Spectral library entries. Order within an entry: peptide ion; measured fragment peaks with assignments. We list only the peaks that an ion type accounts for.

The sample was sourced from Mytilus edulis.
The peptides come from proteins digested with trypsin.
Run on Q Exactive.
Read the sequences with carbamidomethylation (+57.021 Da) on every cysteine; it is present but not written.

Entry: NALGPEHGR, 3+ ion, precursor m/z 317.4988
70.066 529 immonium P
84.045 112 immonium E-H2O
86.097 999 immonium L/I
87.056 108 a1
110.071 183 immonium H
127.087 105 int(GP-CO)
155.081 88 int(GP)
158.092 160 a2
175.119 307 y1
185.103 55 y3++
232.140 128 y2
240.619 56 y4-H2O++
298.151 200 y5++
326.661 327 y6++
369.198 138 y3
498.241 159 y4
652.315 77 y6
Chance of being right: 99%